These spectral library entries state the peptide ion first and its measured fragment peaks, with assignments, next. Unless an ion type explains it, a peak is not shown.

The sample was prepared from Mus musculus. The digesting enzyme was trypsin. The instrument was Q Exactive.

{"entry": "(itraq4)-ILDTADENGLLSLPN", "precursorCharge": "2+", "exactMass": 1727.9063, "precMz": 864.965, "peakList": [[133.06, 7, "y1"], [145.11, 15, "tag ion"], [213.09, 20, "y2-NH3"], [230.11, 100, "y2"], [458.31, 8, "a3"], [486.30, 27, "b3"], [569.34, 6, "b4-H2O"], [587.35, 13, "b4"], [640.38, 9, "b5-H2O"], [658.39, 14, "b5"], [773.42, 32, "b6"], [902.46, 19, "b7"], [1016.49, 7, "b8"], [1073.52, 41, "b9"], [1158.61, 7, "a10"], [1186.61, 7, "b10"]]}
Chance of being right: 90%